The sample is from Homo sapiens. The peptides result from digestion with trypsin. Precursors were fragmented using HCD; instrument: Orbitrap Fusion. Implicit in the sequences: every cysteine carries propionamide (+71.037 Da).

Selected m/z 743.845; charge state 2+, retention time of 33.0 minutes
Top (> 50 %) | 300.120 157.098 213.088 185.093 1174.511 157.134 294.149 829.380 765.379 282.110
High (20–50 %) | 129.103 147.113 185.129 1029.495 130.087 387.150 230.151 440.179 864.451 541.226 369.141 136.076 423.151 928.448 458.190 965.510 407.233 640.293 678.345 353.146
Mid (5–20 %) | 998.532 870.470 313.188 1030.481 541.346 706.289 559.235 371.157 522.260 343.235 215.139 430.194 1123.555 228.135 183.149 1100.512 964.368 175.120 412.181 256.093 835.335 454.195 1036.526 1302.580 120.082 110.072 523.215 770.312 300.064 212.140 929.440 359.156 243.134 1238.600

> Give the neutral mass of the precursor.
1485.675 Da, i.e. (m/z − 1.00728) × 2.

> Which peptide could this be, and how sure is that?
SPDSATVSGYDIM(ox)K
Posterior probability: 99%
Alternative assignments: n/a

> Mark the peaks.
147.113 -> y1; 294.149 -> y2; 407.233 -> y3; 522.260 -> y4; 829.380 -> y7; 928.448 -> y8; 1029.495 -> y9; 185.093 -> b2; 300.120 -> b3; 387.150 -> b4; 458.190 -> b5; 559.235 -> b6; 129.103 -> y1-H2O; 130.087 -> y1-NH3; 230.151 -> y2-CH4SO; 343.235 -> y3-CH4SO; 678.345 -> y6-CH4SO; 765.379 -> y7-CH4SO; 864.451 -> y8-CH4SO; 1238.600 -> y12-CH4SO; 282.110 -> b3-H2O; 369.141 -> b4-H2O; 440.179 -> b5-H2O; 541.226 -> b6-H2O; 640.293 -> b7-H2O; 157.098 -> a2; 359.156 -> a4; 430.194 -> a5; 213.088 -> int(PD); 371.157 -> int(PDSA); 423.151 -> int(SGYD); 136.076 -> imm. Y